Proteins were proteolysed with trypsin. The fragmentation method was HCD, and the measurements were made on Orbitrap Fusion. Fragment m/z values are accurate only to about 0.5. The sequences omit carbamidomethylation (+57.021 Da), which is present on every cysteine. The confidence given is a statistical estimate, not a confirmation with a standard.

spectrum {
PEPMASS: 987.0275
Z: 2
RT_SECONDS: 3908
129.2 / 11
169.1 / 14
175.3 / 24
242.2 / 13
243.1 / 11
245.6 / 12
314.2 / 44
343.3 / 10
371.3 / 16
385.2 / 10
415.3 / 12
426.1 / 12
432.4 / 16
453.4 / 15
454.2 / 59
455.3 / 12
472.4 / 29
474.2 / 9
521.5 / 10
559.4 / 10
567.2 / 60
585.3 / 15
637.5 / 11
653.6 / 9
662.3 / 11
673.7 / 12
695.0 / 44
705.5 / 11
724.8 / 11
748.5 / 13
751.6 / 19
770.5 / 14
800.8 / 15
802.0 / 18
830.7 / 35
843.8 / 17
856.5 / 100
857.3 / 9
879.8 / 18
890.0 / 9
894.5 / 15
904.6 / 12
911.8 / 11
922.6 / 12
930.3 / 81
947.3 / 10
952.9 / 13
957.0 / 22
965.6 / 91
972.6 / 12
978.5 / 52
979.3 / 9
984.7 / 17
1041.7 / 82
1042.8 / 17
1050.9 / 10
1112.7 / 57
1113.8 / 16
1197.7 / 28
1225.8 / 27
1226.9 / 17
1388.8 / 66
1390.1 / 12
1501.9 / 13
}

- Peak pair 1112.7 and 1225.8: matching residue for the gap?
  The gap amounts to 113.1; the matching residue is leucine or isoleucine (L/I) at residue mass 113.1.

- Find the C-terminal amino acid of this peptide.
  R (arginine).

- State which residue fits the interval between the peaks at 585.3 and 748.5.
  The two peaks differ by 163.2; this matches tyrosine (Y), residue mass 163.1.

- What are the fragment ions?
  175.3 -> y1 +R, 559.4 -> y5, 856.5 -> y8 +PAE, 984.7 -> y9 +K, 1041.7 -> y10 +G, 521.5 -> y10 2+, 1112.7 -> y11 +A, 1225.8 -> y12 +L, 1388.8 -> y13 +Y, 695.0 -> y13 2+, 1501.9 -> y14 +I, 751.6 -> y14 2+, 802.0 -> y15 2+ +T, 830.7 -> y16 2+ +G, 894.5 -> y18 2+ +GA, 930.3 -> y19 2+ +A, 314.2 -> b4, 371.3 -> b5 +G, 472.4 -> b6 +T, 585.3 -> b7 +I, 748.5 -> b8 +Y, 454.2 -> b6-H2O, 1197.7 -> b13-NH3, 343.3 -> a5, 904.6 -> a10, 978.5 -> prec-H2O 2+, 455.3 -> b6-H2O isotope, 1042.8 -> y10 isotope, 1113.8 -> y11 isotope, 1226.9 -> y12 isotope

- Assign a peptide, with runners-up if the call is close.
  [+43.0058]-AAGAGTIYLAGKPAEAEALR
Match confidence: 90%
Not ruled out: n/a

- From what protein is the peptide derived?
  Methylmalonyl-CoA beta subunit (mcmB, A0A2N9ARV5), residues 585 to 604.

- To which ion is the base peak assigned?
  m/z 856.5 is identified as y8, representing the last 8 residues (PAEAEALR), charge 1+.